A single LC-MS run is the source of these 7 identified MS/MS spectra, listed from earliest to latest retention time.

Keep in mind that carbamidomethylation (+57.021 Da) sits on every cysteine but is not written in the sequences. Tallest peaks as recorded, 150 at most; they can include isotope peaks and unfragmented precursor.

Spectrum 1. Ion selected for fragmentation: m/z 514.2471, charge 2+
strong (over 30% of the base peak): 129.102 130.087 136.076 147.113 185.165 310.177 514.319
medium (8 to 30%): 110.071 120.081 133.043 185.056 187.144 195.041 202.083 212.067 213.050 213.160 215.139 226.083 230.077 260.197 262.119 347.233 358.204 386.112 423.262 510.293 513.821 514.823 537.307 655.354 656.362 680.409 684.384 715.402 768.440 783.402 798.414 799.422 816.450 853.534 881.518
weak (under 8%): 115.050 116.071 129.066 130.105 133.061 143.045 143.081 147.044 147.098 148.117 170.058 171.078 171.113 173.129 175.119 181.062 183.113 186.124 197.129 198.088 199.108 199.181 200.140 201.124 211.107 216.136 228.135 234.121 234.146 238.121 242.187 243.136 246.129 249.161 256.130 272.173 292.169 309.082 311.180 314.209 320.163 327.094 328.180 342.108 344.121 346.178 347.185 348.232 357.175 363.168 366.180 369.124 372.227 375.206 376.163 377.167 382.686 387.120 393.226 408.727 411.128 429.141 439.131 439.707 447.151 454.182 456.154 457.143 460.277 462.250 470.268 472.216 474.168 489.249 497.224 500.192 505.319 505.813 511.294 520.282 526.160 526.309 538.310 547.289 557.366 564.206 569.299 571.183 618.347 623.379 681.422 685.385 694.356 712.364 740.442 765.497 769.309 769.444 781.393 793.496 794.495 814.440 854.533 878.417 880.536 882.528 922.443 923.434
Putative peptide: DNNFNIYK (confidence 0.99)
Intensity explained: 37%
Peak labels:
147.113  y1
129.102  y1-H2O
130.087  y1-NH3
310.177  y2
136.076  immonium Y
230.077  b2
798.414  y6
120.081  immonium F
537.307  y4
213.050  b2-NH3
212.067  b2-H2O
423.262  y3
202.083  a2
799.422  y6 iso1
376.163  internal NNF
327.094  b3-NH3
311.180  y2 iso1
489.249  internal NFNI
375.206  internal FNI
781.393  y6-NH3
538.310  y4 iso1
148.117  y1 iso1
520.282  y4-NH3
474.168  b4-NH3
344.121  b3
130.105  y1-H2O iso1
377.167  internal NNF iso1
Probably co-isolated: VITPSAIAEK (2+, m/z 514.80): b2 213.160, b3 314.209, y4 460.277, y6 618.347, y7 715.402, y8 816.450

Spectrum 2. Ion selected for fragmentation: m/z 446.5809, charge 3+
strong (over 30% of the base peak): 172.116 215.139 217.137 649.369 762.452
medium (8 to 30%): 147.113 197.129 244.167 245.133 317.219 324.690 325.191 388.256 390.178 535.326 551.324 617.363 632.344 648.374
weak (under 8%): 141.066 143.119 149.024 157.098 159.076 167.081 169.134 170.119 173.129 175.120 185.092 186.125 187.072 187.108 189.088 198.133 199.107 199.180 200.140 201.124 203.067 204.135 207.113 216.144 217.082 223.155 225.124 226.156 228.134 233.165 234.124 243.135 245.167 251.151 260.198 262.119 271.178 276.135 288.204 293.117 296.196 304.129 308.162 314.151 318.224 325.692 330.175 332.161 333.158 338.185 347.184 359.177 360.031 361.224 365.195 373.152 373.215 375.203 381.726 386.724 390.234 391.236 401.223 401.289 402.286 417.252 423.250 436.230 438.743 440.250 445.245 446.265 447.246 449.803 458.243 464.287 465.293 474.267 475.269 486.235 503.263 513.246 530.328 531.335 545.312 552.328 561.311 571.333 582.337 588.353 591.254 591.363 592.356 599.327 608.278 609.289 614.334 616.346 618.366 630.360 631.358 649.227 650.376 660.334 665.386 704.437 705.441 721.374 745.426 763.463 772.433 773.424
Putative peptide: HLNADGLSELIR (confidence 0.90)
Intensity explained: 8%
Peak labels:
617.363  y5
608.278  b6
175.120  y1
401.289  y3
618.366  y5 iso1
530.328  y4
288.204  y2
276.135  b5²⁺
251.151  b2
223.155  a2
271.178  y2-NH3
436.230  b4
591.254  b6-NH3
721.374  b7
531.335  y4 iso1
365.195  b3
347.184  b3-H2O

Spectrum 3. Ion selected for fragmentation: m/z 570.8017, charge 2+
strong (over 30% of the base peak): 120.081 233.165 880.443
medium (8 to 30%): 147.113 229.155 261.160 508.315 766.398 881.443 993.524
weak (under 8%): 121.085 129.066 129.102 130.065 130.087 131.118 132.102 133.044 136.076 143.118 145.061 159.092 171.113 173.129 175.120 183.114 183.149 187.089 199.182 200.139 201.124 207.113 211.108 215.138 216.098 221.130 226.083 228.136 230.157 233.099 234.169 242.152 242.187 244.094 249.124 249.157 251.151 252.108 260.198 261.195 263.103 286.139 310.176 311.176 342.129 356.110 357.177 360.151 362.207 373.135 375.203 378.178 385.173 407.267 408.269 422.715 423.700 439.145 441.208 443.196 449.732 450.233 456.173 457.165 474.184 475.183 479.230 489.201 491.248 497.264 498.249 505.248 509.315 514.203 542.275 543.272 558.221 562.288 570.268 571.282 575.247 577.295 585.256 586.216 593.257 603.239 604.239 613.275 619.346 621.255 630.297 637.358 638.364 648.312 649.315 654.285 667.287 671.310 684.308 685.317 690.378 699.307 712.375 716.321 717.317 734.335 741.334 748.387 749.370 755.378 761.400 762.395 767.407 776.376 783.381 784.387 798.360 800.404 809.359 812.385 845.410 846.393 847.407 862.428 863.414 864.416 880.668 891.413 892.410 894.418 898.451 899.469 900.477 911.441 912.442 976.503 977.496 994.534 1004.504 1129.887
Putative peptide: FLNEETFLK (confidence 0.99)
Intensity explained: 69%
Peak labels:
120.081  immonium F
233.165  a2
880.443  y7
881.443  y7 iso1
261.160  b2
147.113  y1
993.524  y8
766.398  y6
508.315  y4
129.102  y1-H2O
637.358  y5
863.414  y7-NH3
260.198  y2
407.267  y3
234.169  a2 iso1
121.085  immonium F iso1
130.087  y1-NH3
244.094  internal NE
474.184  internal NEET
994.534  y8 iso1
767.407  y6 iso1
373.135  internal NEE
864.416  y7-NH3 iso1
228.136  internal LN
862.428  y7-H2O
734.335  b6
976.503  y8-NH3
375.203  b3
249.124  internal TF
748.387  y6-H2O
226.083  internal NE-H2O
717.317  b6-NH3
638.364  y5 iso1
216.098  internal NE-CO
619.346  y5-H2O
509.315  y4 iso1
200.139  internal LN-CO
716.321  b6-H2O
310.176  y5-H2O²⁺
357.177  internal LNE
562.288  prec-NH3²⁺
749.370  y6-NH3
475.183  internal NEET iso1
408.269  y3 iso1
491.248  internal ETFL
497.264  y8²⁺
242.187  y2-H2O
362.207  internal TFL
221.130  internal TF-CO

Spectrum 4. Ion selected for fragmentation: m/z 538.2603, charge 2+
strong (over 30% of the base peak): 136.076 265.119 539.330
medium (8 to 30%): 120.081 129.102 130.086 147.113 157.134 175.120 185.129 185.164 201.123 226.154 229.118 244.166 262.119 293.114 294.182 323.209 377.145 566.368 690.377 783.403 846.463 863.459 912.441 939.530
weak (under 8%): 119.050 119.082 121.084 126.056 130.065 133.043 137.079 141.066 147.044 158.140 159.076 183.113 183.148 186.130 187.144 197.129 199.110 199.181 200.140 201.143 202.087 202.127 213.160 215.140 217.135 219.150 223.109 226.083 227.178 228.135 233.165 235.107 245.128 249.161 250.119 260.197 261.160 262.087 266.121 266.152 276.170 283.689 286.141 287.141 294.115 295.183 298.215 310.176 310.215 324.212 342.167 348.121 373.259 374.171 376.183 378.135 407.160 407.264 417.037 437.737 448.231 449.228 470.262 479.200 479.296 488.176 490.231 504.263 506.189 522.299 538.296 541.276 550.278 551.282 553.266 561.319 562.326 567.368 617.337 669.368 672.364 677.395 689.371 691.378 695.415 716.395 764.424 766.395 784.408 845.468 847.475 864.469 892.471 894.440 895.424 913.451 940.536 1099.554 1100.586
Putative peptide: YENFDIFK (confidence 0.99)
Intensity explained: 38%
Peak labels:
136.076  immonium Y
265.119  a2
120.081  immonium F
129.102  y1-H2O
147.113  y1
783.403  y6
294.182  y2
912.441  y7
293.114  b2
377.145  internal NFD
130.086  y1-NH3
784.408  y6 iso1
669.368  y5
137.079  immonium Y iso1
522.299  y4
407.264  y3
913.451  y7 iso1
490.231  internal NFDI
506.189  internal ENFD
407.160  b3
895.424  y7-NH3
295.183  y2 iso1
121.084  immonium F iso1
894.440  y7-H2O
266.121  a2 iso1
294.115  b2 iso1
276.170  y2-H2O

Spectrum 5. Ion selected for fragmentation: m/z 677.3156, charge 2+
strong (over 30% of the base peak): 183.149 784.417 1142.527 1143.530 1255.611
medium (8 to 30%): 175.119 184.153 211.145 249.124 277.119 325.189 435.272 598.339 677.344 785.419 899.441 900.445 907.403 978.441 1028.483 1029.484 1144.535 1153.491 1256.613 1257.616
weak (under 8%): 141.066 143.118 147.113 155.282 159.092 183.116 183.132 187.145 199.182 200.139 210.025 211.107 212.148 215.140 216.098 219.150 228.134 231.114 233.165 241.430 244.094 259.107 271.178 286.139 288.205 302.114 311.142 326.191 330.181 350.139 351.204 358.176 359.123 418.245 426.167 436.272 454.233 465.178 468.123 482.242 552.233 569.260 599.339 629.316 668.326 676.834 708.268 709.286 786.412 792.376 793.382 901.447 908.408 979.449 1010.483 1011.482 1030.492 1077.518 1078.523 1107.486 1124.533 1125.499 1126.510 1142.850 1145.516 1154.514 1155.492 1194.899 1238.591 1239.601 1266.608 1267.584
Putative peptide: EFVADYFMGFK (confidence 0.90)
Intensity explained: 12%
Peak labels:
249.124  a2
978.441  y8
277.119  b2
907.403  y7
792.376  y6
147.113  y1
351.204  y3
979.449  y8 iso1
482.242  y4
1077.518  y9
793.382  y6 iso1
259.107  b2-H2O
629.316  y5
358.176  b3-H2O
908.408  y7 iso1
1078.523  y9 iso1

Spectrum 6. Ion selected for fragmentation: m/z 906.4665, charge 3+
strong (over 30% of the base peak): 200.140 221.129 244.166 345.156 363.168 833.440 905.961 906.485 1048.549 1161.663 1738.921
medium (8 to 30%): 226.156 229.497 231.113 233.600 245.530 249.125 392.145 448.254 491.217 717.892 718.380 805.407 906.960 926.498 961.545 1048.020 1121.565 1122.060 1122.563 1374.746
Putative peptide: FTNIFDEITFDNVLSKPTYEVPK (confidence 0.90)
Intensity explained: 65%
Peak labels:
244.166  y2
1048.549  y9
833.440  y7
345.156  b3-H2O
363.168  b3
1161.663  y10
221.129  a2
231.113  b2-H2O
1122.060  y19²⁺ iso1
249.125  b2
1121.565  y19²⁺
1374.746  y12
961.545  y8
392.145  internal FDE
718.380  y6-H2O
1048.020  y18²⁺
226.156  y2-H2O
491.217  internal PTYE
1122.563  y19²⁺ iso2

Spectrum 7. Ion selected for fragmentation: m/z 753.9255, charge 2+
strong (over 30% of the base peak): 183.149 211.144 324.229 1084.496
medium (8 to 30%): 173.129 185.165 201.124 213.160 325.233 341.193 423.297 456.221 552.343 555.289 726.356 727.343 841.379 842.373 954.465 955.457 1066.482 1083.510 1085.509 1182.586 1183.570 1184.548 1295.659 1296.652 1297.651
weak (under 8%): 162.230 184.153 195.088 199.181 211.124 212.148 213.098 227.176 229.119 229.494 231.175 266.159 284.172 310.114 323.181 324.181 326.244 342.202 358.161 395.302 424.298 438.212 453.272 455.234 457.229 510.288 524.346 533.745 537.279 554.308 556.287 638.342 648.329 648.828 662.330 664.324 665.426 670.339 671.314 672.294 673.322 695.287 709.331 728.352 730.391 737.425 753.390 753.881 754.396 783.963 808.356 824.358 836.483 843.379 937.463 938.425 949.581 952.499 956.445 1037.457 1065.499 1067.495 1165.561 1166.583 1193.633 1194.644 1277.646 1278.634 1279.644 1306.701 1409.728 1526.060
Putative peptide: SILDELVNIYSLK (confidence 0.90)
Intensity explained: 5%
Peak labels:
173.129  a2
201.124  b2
836.483  y7
737.425  y6
1193.633  y10
1194.644  y10 iso1
510.288  y4
949.581  y8
1306.701  y11

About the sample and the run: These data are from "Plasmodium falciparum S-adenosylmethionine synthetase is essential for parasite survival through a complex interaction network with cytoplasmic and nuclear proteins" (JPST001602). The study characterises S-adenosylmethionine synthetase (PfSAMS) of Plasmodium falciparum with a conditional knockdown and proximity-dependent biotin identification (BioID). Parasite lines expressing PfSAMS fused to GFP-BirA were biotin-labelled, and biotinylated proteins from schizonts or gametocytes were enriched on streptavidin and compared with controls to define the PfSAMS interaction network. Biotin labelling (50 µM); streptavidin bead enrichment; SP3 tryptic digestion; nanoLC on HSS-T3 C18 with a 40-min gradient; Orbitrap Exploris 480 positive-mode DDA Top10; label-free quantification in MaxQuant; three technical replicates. Conditions of this sample: organism: Plasmodium falciparum; strain: NF54; extract: streptavidin pull-down of biotinylated proteins; method: nanoLC-MS/MS Orbitrap Exploris 480 DDA positive mode. The digestion used trypsin. MS/MS fragmentation: HCD.